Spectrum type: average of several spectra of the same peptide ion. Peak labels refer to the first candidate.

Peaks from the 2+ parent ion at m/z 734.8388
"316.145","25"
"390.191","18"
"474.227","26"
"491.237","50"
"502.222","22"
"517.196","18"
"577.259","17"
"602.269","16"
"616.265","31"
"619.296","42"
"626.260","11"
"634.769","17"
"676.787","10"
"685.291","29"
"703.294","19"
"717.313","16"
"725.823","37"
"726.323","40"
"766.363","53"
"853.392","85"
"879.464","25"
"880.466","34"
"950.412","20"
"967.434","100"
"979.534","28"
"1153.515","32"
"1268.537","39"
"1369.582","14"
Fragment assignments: y3 (390.191), y4 (491.237), y5 (619.296), y6 (766.363), y7 (853.392), y8 (967.434), y9 (1153.515), y9++ (577.259), y10 (1268.537), y10++ (634.769), y11 (1369.582), y11++ (685.291), b3 (316.145), b4 (502.222), b5 (616.265), b6 (703.294), y5-NH3 (602.269), y8-NH3 (950.412), y10-NH3++ (626.260), y11-NH3++ (676.787), a4 (474.227), prec-H2O++ (725.823), int TDWN (517.196), prec-H2O++ isotope (726.323)
Best candidate: VTDWNSFQTENK (0.99)
Chemical formula: C64H93N17O23; Theoretical neutral mass: 1467.6630 Da; Intensity explained: 88%; Backbone bonds with an ion: 9 of 11; Order taken from the database: E10-K12

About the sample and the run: This one is from Zea mays. These are CID spectra.